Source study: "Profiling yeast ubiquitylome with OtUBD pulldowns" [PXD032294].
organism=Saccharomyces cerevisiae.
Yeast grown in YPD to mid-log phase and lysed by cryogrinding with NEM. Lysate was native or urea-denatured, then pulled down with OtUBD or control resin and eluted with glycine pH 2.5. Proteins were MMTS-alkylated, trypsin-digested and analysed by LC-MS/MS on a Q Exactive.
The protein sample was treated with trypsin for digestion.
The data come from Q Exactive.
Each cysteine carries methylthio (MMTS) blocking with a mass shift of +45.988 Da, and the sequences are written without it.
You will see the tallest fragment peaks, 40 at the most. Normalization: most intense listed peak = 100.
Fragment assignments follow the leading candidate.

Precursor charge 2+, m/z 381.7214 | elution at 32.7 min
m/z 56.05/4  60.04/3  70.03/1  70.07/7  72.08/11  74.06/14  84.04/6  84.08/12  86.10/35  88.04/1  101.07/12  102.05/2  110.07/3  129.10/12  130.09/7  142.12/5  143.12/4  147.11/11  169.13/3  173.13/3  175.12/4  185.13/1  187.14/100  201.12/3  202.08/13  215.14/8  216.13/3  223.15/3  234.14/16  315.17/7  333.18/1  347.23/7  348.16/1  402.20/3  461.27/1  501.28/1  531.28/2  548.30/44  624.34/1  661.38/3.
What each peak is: y1 (147.11), y2 (234.14), y3 (347.23), y4 (461.27), y5 (548.30), y6 (661.38), b2 (215.14), y1-H2O (129.10), y1-NH3 (130.09), y2-H2O (216.13), a1 (74.06), a2 (187.14), int. IS-CO (173.13), int. IS (201.12), int. SN (202.08), int. ISN (315.17), int. SNLS (402.20), Imm-S (60.04), Imm-K-NH3 (84.08), Imm-L/I (86.10)
First choice: TISNLSK, probability 0.99
Molecular formula: C32H59N9O12; Calculated monoisotopic mass: 761.4283 Da; Precursor mass error: -0.1 ppm; Share of listed intensity explained: 80%; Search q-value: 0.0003; Source protein: Aldehyde reductase YPR1 (YPR1, Q12458); Residues: 287-293; Neutral mass: 761.428 Da